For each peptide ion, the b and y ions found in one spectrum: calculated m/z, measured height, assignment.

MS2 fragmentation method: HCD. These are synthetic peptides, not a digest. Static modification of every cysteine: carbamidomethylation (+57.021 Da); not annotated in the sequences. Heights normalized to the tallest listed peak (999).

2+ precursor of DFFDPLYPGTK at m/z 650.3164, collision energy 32
147.113	20	y1
248.160	30	y2
263.103	490	b2
305.182	30	y3
388.221	280	y7(2+)
402.235	999	y4
410.171	60	b3
525.198	30	b4
565.298	200	y5
622.251	10	b5
678.382	50	y6
735.335	10	b6
775.435	659	y7
890.462	190	y8
898.398	20	b7
1037.530	140	y9

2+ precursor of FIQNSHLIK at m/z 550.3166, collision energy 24
147.113	170	y1
260.197	110	y2
261.160	340	b2
373.281	60	y3
389.218	110	b3
420.240	340	y7(2+)
476.782	270	y8(2+)
503.261	20	b4
510.340	40	y4
590.293	10	b5
597.372	80	y5
711.415	350	y6
727.352	50	b6
839.473	999	y7
952.557	40	y8
953.520	200	b8

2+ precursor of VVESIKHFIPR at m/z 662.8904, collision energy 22
175.119	230	y1
199.144	120	b2
272.172	360	y2
385.256	180	y3
415.219	90	b4
499.301	280	y8(2+)
528.303	210	b5
532.324	90	y4
563.822	569	y9(2+)
613.356	220	y10(2+)
669.383	999	y5
797.478	480	y6
940.525	130	b8
1053.609	220	b9
1126.637	190	y9

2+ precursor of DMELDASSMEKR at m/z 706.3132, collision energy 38
175.119	450	y1
247.075	849	b2
303.214	400	y2
369.184	50	y6(2+)
376.117	470	b3
404.703	50	y7(2+)
432.257	70	y3
462.216	50	y8(2+)
563.297	50	y4
650.329	260	y5
737.361	539	y6
808.398	839	y7
923.425	999	y8
1036.509	509	y9
1165.552	210	y10

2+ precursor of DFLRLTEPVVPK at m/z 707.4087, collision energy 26
244.166	999	y2
343.234	87	y3
486.761	87	b8(2+)
539.355	43	y5
649.895	87	y11(2+)
875.462	130	b7
1071.583	130	b9
1170.652	565	b10

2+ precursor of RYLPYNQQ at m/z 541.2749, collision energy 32
147.076	180	y1
265.658	60	b4(2+)
275.135	50	y2
320.172	120	b2
389.178	50	y3
404.211	30	b6(2+)
433.256	999	b3
530.309	30	b4
649.294	130	y5
693.372	370	b5
807.415	390	b6
935.473	190	b7